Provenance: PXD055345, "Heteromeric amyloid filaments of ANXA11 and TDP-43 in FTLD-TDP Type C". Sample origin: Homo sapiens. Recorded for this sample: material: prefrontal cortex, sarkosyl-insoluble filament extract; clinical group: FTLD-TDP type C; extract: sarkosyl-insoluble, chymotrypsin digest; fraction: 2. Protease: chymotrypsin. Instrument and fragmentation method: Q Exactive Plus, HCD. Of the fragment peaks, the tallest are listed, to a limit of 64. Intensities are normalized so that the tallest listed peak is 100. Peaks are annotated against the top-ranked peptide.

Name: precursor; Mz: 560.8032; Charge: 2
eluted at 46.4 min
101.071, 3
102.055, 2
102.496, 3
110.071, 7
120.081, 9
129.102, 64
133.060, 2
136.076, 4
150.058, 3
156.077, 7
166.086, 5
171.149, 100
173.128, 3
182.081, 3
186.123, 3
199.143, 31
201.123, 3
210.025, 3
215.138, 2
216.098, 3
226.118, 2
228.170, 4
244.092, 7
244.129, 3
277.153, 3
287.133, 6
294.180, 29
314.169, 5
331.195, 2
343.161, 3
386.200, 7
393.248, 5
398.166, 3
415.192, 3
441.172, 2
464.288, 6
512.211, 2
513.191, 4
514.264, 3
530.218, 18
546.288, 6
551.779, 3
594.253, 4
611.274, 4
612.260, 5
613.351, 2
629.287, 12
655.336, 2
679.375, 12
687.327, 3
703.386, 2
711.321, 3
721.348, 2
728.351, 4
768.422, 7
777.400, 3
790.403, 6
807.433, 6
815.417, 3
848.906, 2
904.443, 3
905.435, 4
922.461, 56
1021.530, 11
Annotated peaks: 171.15 = a2, 922.46 = y8, 199.14 = b2, 294.18 = y2, 679.38 = y6, 1021.53 = y9, 120.08 = F immonium, 386.20 = int(SQAV), 244.09 = int(DQ), 807.43 = y7, 464.29 = y4, 287.13 = int(SQA), 790.40 = y7-NH3, 166.09 = y1, 393.25 = y3, 314.17 = b3, 905.44 = y8-NH3, 728.35 = b7, 228.17 = int(VK), 277.15 = y2-NH3, 216.10 = int(QS), 415.19 = int(QSQA), 101.07 = Q immonium, 904.44 = y8-H2O, 343.16 = int(VDQ)
Candidate sequences:
1) VVDQSQAVKF (99%)
Bond coverage: 8 of 9
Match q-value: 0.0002
Protein: Scaffold protein ILK (ILK, Q13418)
Residues: 288-297
Measured neutral mass: 1119.592 Da